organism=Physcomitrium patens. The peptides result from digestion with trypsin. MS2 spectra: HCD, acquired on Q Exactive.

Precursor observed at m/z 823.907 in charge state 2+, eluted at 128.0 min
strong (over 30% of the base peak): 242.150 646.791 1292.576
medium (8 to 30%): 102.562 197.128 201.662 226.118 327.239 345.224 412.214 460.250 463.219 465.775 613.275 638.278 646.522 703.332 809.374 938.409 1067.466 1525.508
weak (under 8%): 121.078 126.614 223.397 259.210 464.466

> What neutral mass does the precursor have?
First m/z − 1.00728, then × 2: 1645.799 Da.

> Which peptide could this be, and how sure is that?
GALLPQEEYADDVAR
Probability correct: 99%
Alternatives: none found

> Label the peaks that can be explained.
242.150: b3; 1292.576: y11; 646.791: y11²⁺; 809.374: y7; 226.118: PQ internal; 1067.466: y9; 703.332: y12²⁺; 938.409: y8; 460.250: y4; 638.278: y11-NH3²⁺; 345.224: y3

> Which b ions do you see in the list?
b3.

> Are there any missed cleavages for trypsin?
Missed sites: 0.

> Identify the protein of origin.
Uncharacterized protein (LOC112275816, A0A2K1IHQ8), residues 379 to 393 (shared; other genes: 1).